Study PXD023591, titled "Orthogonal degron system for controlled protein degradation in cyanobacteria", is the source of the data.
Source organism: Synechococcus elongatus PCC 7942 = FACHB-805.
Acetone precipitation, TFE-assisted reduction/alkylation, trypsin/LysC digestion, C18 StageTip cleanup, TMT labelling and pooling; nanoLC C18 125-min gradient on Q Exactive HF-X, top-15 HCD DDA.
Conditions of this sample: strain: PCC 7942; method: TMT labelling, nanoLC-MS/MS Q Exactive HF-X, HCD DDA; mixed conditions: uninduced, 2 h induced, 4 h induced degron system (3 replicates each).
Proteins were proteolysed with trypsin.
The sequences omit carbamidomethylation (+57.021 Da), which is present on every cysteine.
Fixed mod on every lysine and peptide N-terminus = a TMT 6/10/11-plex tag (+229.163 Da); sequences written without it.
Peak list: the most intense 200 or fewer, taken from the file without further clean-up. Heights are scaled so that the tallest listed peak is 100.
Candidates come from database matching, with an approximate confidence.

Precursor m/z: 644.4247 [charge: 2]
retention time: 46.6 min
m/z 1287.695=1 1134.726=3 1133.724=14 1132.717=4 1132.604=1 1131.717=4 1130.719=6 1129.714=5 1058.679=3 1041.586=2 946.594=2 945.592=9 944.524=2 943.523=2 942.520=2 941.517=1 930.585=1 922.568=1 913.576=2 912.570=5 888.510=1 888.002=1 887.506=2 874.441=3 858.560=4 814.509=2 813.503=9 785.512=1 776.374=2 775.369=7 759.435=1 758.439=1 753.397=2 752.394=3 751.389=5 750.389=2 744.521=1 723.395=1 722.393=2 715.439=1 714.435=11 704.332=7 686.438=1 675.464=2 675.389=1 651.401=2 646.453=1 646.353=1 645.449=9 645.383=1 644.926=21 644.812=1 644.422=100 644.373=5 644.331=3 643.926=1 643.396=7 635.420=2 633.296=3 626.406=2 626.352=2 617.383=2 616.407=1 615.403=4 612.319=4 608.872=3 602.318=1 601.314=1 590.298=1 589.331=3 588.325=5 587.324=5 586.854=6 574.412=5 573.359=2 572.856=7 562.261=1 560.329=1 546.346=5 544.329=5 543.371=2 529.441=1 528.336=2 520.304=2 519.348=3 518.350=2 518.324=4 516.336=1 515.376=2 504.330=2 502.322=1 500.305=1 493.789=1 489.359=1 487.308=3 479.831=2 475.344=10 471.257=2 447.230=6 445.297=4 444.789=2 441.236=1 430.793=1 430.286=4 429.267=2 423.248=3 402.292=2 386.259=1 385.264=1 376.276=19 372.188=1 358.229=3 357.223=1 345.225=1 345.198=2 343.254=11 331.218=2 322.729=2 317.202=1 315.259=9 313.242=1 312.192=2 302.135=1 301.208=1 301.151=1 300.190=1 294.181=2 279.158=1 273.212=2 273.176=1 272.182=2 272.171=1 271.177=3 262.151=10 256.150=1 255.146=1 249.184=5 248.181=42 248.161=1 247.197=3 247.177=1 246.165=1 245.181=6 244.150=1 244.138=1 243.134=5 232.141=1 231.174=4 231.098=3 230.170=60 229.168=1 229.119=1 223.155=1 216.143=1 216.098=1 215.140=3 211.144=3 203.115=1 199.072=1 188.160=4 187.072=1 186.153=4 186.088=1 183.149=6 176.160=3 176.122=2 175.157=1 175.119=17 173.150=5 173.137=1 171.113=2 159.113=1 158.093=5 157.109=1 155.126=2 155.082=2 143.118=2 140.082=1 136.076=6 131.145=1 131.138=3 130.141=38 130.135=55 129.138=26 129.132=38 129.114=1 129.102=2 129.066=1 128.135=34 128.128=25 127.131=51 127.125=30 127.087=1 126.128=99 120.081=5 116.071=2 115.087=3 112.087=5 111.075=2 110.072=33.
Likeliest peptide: LSGGVAVVK, 99%
Modifications: only the fixed ones
Calculated mass: 1286.8328 Da
Mass error: +1.6 ppm
Explained intensity: 59%
Backbone bonds with an ion: 7 of 8
Measured neutral mass: 1286.835 Da
Residues whose order the peaks leave open: V5-A6
Peak identities: y1 376.28, y2 475.34, y3 574.41, y5 744.52, y7 858.56, y8 945.59, b1 343.25, b2 430.29, b3 487.31, b4 544.33, b6 714.44, b7 813.50, b8 912.57, a1 315.26, a2 402.29, a4 516.34, a6 686.44, a7 785.51, parent-H2O²⁺ 635.42, parent²⁺ 644.42, int SGGV 301.15, whole tag 230.17, reporter 126.13, reporter 127.13, reporter 127.13, reporter 128.13, reporter 128.14, reporter 129.13, reporter 129.14, reporter 130.14, reporter 130.14, reporter 131.14, reporter 131.15, whole tag isotope 231.17, parent²⁺ isotope 644.93, b6 isotope 715.44, b7 isotope 814.51, b8 isotope 913.58, y8 isotope 946.59